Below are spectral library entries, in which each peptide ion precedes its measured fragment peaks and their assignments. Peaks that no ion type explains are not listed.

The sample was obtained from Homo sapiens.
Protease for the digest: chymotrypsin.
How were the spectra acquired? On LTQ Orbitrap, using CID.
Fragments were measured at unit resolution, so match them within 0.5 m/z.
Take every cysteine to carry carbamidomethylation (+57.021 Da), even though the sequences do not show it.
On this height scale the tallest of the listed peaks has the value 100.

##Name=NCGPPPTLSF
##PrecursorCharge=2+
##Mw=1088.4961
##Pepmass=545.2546
  Ion m/z Abundance     label
=============================
   166.09        12        y1
   235.21         4    y2-H2O
   253.11        43        y2
   258.12         2    b2-NH3
   275.15        12        b2
   332.22        10        b3
   366.30        11        y3
   412.18         3    b4-NH3
   429.18         8        b4
   564.33        14        y5
   623.34         2        b6
   643.27         4    y6-H2O
   661.40        15        y6
   706.34         5    b7-H2O
   724.35        27        b7
   740.37         9    y7-H2O
   758.37        19        y7
   815.52         3        y8
   820.41        22    b8-NH3
   837.32       100        b8
   838.44         4   b8 iso1
   924.35        45        b9
Estimated confidence: firm

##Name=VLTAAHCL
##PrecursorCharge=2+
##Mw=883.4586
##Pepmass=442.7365
  Ion m/z Abundance     label
=============================
   185.17        14        a2
   213.20        21        b2
   274.10         3    y2-H2O
   292.25        10        y2
   314.34         6        b3
   327.64        27  y6-H2O²⁺
   367.26         6    b4-H2O
   377.18         9      b7²⁺
   384.19        23  y7-H2O²⁺
   500.21        23        y4
   501.35         2   y4 iso1
   571.23        22        y5
   572.37         3   y5 iso1
   575.41         9    b6-H2O
   576.38         3 b6-H2O iso1
   593.33         2        b6
   654.35         4    y6-H2O
   672.26       100        y6
   673.35        18   y6 iso1
   753.26         3        b7
   767.38         3    y7-H2O
Estimated confidence: firm

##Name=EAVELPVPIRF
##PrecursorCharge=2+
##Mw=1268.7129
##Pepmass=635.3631
  Ion m/z Abundance     label
=============================
   282.18         3    b3-H2O
   322.25         4        y2
   411.38         5    b4-H2O
   429.24         3        b4
   524.26        13    b5-H2O
   525.34         1 b5-H2O iso1
   532.34        42        y4
   533.40         2   y4 iso1
   542.27        22        b5
   543.31         2   b5 iso1
   552.90         4     b10²⁺
   720.33         6    b7-H2O
   728.44       100        y6
   729.49        11   y6 iso1
   738.34        15        b7
   841.51        12        y7
   842.65         1   y7 iso1
   948.62         3        b9
   970.59         8        y8
   971.71         1   y8 iso1
Estimated confidence: firm